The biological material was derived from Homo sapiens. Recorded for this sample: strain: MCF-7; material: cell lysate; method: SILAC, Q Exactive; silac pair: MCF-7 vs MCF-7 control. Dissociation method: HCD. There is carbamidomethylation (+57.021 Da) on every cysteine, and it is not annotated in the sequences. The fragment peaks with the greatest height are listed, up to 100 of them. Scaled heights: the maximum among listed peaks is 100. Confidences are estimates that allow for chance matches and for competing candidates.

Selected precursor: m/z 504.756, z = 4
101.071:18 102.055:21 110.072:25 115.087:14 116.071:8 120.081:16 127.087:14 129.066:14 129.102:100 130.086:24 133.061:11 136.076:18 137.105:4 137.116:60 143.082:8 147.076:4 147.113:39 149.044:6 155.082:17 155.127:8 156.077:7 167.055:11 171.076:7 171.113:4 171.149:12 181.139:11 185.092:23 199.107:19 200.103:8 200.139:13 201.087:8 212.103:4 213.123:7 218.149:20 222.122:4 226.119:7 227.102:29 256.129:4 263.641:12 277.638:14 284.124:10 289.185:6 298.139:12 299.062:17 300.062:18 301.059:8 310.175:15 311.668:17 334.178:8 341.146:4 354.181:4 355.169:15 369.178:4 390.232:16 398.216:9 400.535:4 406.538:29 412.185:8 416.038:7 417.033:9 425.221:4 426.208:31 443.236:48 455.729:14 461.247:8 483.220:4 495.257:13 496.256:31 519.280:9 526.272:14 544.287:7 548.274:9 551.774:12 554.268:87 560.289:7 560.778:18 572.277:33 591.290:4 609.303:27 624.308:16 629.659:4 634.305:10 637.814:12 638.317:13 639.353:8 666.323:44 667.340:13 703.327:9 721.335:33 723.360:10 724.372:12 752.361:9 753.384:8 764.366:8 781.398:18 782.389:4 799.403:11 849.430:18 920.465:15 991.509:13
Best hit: ESRAQLGGPEAAKSDETAAK
Estimated confidence: secure
Lower-ranked matches: none found
Elemental formula: C82H138N26O33; Organism: Homo sapiens; Measured neutral mass: 2014.995 Da
Annotation: 101.071 imm(Q) | 102.055 a1+ | 115.087 int. AA-CO | 127.087 int. GP-CO | 129.102 y1-H2O+ | 130.086 y1-NH3+ | 143.082 int. AA | 147.113 y1+ | 155.082 int. GP | 171.113 int. LG | 199.107 int. PE-CO | 200.103 int. AQ | 200.139 y2-H2O+ | 201.087 int. EA | 212.103 int. GGP | 218.149 y2+ | 227.102 int. PE | 277.638 b5-H2O++ | 284.124 int. GPE | 289.185 y3+ | 298.139 int. PEA | 334.178 b6-H2O++ | 341.146 int. GGPE | 355.169 b3-H2O+ | 369.178 int. PEAA | 390.232 y4+ | 406.538 y12+++ | 425.221 y8++ | 426.208 b4-H2O+ | 443.236 int. SRAQ | 496.256 y10++ | 519.280 y5+ | 544.287 a5+ | 551.774 y11-H2O++ | 554.268 b5-H2O+ | 560.778 y11++ | 572.277 b5+ | 609.303 y12++ | 629.659 y19+++ | 634.305 y6+ | 637.814 y13++ | 638.317 y13++ iso1 | 666.323 y14++ | 703.327 y7-H2O+ | 721.335 y7+ | 724.372 b7-H2O+ | 781.398 b8-H2O+ | 782.389 b8-NH3+ | 799.403 b8+ | 849.430 y8+ | 920.465 y9+ | 991.509 y10+